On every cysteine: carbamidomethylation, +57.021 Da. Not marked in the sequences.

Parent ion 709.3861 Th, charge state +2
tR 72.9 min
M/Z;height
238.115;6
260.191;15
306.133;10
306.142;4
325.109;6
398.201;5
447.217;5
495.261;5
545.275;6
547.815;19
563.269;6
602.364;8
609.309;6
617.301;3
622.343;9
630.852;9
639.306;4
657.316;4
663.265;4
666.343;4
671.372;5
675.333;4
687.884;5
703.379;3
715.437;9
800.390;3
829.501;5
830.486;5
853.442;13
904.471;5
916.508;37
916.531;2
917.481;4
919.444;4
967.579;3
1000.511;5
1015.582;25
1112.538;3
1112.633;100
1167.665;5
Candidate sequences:
1. SAFPVSNLNLDIK (90%)
Molecular formula: C64H104N16O20
Calculated monoisotopic mass: 1416.7613 Da
Backbone bonds with an ion: 4 of 12
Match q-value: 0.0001
Order taken from the database: S1-F3, S6-N7, L8-K13
Marked peaks: 306.142 -> b3, 398.201 -> internal-PVSN, 547.815 -> y10-H2O²⁺, 715.437 -> y6, 916.508 -> y8, 1015.582 -> y9, 1112.633 -> y10

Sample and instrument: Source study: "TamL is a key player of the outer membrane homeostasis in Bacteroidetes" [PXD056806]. The sample originates from Flavobacterium johnsoniae. The sample: medium: CYE medium. Digestion of the proteins employed trypsin. What were the spectra measured on? timsTOF Pro.